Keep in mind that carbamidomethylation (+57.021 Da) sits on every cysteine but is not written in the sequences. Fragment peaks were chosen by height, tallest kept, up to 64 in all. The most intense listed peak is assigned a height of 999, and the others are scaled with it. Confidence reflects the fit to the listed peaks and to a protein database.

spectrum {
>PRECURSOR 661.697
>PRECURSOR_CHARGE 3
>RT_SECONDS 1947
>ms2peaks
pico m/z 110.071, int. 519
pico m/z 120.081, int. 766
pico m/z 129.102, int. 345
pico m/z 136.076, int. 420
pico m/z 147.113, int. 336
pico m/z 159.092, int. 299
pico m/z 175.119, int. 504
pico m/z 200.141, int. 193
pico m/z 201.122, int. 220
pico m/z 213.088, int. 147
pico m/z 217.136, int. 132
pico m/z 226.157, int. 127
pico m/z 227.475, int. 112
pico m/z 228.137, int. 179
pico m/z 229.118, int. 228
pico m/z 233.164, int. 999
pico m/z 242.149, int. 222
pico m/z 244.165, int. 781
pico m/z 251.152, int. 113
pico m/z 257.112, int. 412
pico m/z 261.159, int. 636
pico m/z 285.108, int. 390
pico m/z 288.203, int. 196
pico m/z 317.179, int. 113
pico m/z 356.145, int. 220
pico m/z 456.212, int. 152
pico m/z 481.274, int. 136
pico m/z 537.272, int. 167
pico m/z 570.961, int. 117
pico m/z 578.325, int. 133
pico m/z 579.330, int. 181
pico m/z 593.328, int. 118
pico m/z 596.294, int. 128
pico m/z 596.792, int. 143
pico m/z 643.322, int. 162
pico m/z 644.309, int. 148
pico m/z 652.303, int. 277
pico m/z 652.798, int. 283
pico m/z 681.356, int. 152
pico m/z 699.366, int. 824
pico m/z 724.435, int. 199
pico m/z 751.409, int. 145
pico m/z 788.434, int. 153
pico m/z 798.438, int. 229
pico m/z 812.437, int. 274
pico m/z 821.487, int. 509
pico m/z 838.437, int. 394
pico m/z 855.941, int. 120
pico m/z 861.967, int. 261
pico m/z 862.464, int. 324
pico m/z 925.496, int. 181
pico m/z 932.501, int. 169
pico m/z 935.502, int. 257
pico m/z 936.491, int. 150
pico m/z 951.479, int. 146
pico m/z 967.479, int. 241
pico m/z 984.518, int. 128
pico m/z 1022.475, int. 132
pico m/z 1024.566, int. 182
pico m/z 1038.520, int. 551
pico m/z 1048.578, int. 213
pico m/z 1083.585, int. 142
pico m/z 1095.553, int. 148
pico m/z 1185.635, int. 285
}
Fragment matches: 147.11 -> y1; 244.17 -> y2; 699.37 -> y7; 812.44 -> y15++; 861.97 -> y16++; 261.16 -> b2; 798.44 -> b7; 935.50 -> b8; 1048.58 -> b9; 1185.64 -> b10; 593.33 -> b10++; 129.10 -> y1-H2O; 228.14 -> y5-H2O++; 681.36 -> y7-H2O; 233.16 -> a2; 110.07 -> immonium H; 120.08 -> immonium F; 862.46 -> y16++ M+1
Plausible peptides:
1. FLVTSHIHLHVPEGATPK: 0.99
Molecular formula: C92H143N25O24
Share of listed intensity explained: 43%
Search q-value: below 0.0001
Neutral mass: 1982.069 Da
Residues whose order the peaks leave open: F1-L2, T4-I7, P12-T16

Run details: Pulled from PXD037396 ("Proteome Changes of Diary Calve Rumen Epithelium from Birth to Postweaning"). Taxonomy: Bos taurus. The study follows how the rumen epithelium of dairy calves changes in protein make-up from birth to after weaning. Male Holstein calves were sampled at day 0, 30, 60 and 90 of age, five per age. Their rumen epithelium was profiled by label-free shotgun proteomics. Proteins were subjected to digestion with trypsin. The instrument in this experiment was Q Exactive HF; ions were fragmented by HCD.